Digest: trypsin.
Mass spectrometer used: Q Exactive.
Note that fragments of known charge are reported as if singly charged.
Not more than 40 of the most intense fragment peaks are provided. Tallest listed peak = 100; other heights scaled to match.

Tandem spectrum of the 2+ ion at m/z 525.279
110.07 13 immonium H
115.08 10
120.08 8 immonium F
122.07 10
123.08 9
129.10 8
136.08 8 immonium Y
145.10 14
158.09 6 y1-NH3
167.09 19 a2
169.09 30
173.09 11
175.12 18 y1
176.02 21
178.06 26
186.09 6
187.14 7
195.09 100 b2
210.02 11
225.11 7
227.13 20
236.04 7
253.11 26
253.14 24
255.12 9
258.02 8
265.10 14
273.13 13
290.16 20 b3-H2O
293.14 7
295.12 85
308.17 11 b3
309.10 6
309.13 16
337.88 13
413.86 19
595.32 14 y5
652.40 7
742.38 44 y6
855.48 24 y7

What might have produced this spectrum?
GHIFYSLGR
Certainty: confident

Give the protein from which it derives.
Methyl-accepting chemotaxis sensory transducer (Synpcc7942_1015, Q31PH4), residues 50 to 58.

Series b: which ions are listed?
b2 and b3.

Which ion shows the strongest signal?
The signal at m/z 195.09 is annotated b2: the first 2 residues (GH), charge 1+.

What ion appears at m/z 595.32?
mz=595.32; ion=y5; description=the last 5 residues (YSLGR), charge 1+